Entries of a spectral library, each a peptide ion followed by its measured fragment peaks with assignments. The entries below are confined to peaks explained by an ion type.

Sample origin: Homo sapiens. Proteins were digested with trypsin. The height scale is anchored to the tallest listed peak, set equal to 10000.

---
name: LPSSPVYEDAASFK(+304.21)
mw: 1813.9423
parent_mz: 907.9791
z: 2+
mz: [136.0756, 157.0972, 167.0811, 169.1334, 183.1492, 185.0921, 197.1286, 211.1441, 254.1134, 266.1500, 272.1240, 280.1651, 284.1606, 293.1133, 298.1757, 305.2140, 316.1137, 357.2129, 360.1916, 367.1978, 369.1760, 371.1909, 385.2081, 408.1388, 451.3199, 468.2446, 489.2329, 553.3343, 581.3295, 598.3878, 604.2607, 685.4200, 756.4584, 827.4925, 942.5213, 1053.5546, 1071.5624, 1234.6372]
intensity: [2908, 1362, 2485, 8257, 4155, 4385, 7612, 3638, 7705, 1453, 4150, 2085, 2327, 1542, 1801, 2489, 392, 953, 3545, 3054, 1088, 422, 2988, 1956, 10000, 1672, 1848, 866, 918, 5371, 1725, 9097, 6538, 4714, 2908, 989, 2200, 1890]
ion: ["Y immonium", "internal-PS-28", "internal-PS-18", "internal-PV-28", "a2", "internal-PS", "internal-PV", "b2", "internal-PSS-18", "internal-SPV-18", "internal-PSS", "b3-18", "internal-SPV", "internal-YE", "b3", "whole tag", "internal-EDA", "a4", "internal-PVY", "b4-18", "internal-PSSP", "internal-SSPV", "b4", "internal-YED", "y1", "internal-PSSPV", "internal-PVYE", "a6", "b6", "y2", "internal-PVYED", "y3", "y4", "y5", "y6", "y7-18", "y7", "y8"]
Reliability: very strong, 99%

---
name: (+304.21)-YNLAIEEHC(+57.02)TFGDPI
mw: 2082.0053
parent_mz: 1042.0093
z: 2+
mz: [102.0553, 110.0716, 120.0809, 136.0757, 229.1548, 234.0904, 243.1344, 244.0753, 249.0982, 262.0855, 267.1090, 270.1021, 298.0969, 305.2138, 320.1248, 378.1399, 396.1500, 399.1449, 427.1394, 468.2775, 509.2366, 667.4106, 695.4050, 738.4472, 766.4417, 851.5295, 879.5263, 1008.5685, 1137.6124, 1246.6749, 1256.6644, 1274.6714, 1434.7009, 1517.7371]
intensity: [473, 10000, 475, 473, 3838, 575, 362, 508, 891, 1221, 1318, 336, 1700, 1099, 332, 743, 726, 385, 505, 1897, 321, 956, 2827, 468, 7212, 422, 2450, 2284, 3311, 716, 352, 1301, 683, 527]
ion: ["E immonium", "H immonium", "F immonium", "Y immonium", "y2", "internal-C(+57.02)T-28", "internal-IE", "internal-C(+57.02)T-18", "internal-EH-18", "internal-C(+57.02)T", "internal-EH", "internal-HC(+57.02)-28", "internal-HC(+57.02)", "whole tag", "internal-FGD", "internal-EEH-18", "internal-EEH", "internal-HC(+57.02)T", "internal-EHC(+57.02)", "b1", "internal-IEEH", "a3", "b3", "a4", "b4", "a5", "b5", "b6", "b7", "a8", "b8-18", "b8", "b9", "b10-18"]
Reliability: very strong, 99%

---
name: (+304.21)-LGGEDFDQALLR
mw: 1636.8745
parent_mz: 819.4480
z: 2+
mz: [101.0712, 102.0554, 112.0870, 120.0810, 175.1189, 244.0907, 271.1761, 288.2033, 305.2145, 313.1875, 384.2609, 390.3035, 401.2869, 418.2989, 583.3538, 600.3828, 661.3832, 776.4089, 862.4773, 977.5010, 1038.5083, 1220.5900]
intensity: [546, 777, 973, 1791, 10000, 489, 950, 754, 2626, 525, 614, 886, 643, 1897, 673, 6338, 762, 1754, 3232, 598, 935, 1306]
ion: ["Q immonium", "E immonium", "R-17 immonium", "F immonium", "y1", "internal-GGE", "y2-17", "y2", "whole tag", "internal-QAL", "y3-17", "a1", "y3", "b1", "y5-17", "y5", "b4", "b5", "y7", "y8", "b7", "y11"]
Reliability: very strong, 99%